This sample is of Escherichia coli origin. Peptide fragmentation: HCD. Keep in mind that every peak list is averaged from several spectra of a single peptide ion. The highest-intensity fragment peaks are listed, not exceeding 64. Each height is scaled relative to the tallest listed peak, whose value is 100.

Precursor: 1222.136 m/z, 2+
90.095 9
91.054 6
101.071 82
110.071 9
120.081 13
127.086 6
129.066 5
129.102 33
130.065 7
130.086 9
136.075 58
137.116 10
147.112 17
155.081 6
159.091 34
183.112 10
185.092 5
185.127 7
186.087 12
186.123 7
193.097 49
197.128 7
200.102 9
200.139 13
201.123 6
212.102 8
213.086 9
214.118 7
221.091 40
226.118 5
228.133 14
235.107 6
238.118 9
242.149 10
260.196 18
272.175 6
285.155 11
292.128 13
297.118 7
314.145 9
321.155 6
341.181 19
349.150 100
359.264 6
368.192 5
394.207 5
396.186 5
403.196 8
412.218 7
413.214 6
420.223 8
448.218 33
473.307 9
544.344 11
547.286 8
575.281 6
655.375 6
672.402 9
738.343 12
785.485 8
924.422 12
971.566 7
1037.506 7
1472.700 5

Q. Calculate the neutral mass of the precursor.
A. A neutral mass of 2442.257 Da follows from (m/z − 1.00728) × 2.

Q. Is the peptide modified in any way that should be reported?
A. No modification to report.

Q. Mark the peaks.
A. {"y1 +K": 147.112, "y2 +L": 260.196, "y3 +V": 359.264, "y4 +N": 473.307, "y5 +A": 544.344, "y6 +Q": 672.402, "y7 +I": 785.485, "y8 +W": 971.566, "b2 +GY": 221.091, "b3 +Q": 349.150, "b4 +V": 448.218, "b5 +V": 547.286, "b13": 1472.700, "y1-H2O": 129.102, "y1-NH3": 130.086, "y6-NH3": 655.375, "a2": 193.097, "a3": 321.155, "a4": 420.223, "internal-VT-H2O": 183.112, "internal-SP": 185.092, "internal-AN": 186.087, "internal-NV-CO": 186.123, "internal-QA": 200.102, "internal-KA": 200.139, "internal-VT": 201.123, "internal-PD": 213.086, "internal-NV": 214.118, "internal-QV": 228.133, "internal-AY": 235.107, "internal-IQ": 242.149, "internal-ANV": 285.155, "internal-YQ": 292.128, "internal-QAN": 314.145, "internal-PDK": 341.181, "internal-PDKA": 412.218, "internal-QANV": 413.214, "internal-PDKAY": 575.281, "internal-PDKAYY": 738.343, "Q immonium": 101.071, "Y immonium": 136.075, "W immonium": 159.091}

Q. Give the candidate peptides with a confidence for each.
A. GYQVVTSPDKAYYWIQANVLK (prob. 99%)

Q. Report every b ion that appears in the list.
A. b2, b3, b4, b5 and b13.

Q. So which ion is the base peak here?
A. Assignment for m/z 349.150: b3, i.e. the first 3 residues (GYQ), charge 1+.

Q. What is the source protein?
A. TraT complement resistance protein (traT, P13979), residues 81 to 101.

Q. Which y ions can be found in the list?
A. y1, y2, y3, y4, y5, y6, y7 and y8.